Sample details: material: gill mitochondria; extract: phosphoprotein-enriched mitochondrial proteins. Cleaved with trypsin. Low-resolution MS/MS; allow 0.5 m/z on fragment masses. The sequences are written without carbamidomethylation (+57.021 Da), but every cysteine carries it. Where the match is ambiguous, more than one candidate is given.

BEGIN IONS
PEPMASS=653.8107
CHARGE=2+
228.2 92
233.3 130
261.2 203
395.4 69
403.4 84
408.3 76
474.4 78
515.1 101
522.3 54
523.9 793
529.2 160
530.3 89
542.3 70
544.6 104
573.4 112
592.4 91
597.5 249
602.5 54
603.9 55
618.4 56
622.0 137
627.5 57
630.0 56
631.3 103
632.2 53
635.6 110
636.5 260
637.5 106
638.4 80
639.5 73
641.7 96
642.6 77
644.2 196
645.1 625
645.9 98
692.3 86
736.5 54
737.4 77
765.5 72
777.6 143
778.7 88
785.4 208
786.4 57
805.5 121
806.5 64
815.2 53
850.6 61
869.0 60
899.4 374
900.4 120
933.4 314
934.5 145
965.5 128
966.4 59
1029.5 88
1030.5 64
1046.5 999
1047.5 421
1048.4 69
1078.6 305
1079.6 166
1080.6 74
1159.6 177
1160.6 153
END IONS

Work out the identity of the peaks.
{"y8": 1046.5, "y8²⁺": 523.9, "p-H2O²⁺": 645.1, "y8 isotope": 1047.5, "y7": 899.4, "y9²⁺": 597.5, "y6": 785.4, "b2": 261.2, "a2": 233.3, "y7 isotope": 900.4, "y8-NH3": 1029.5, "a6": 737.4, "b3": 408.3, "b6": 765.5, "y4": 542.3, "y3": 395.4, "y8-NH3 isotope": 1030.5, "y6 isotope": 786.4, "b4": 522.3}

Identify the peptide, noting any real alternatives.
LFFNENM(+15.99)TFK [near certain, 99%]

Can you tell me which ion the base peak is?
The peak at m/z 1046.5 comes from y8, that is, the last 8 residues (FNENMTFK), charge 1+.

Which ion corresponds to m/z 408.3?
Assignment for m/z 408.3: b3, i.e. the first 3 residues (LFF), charge 1+.

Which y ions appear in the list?
y3, y4, y6, y7, y8 and y9.

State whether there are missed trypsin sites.
The peptide contains none.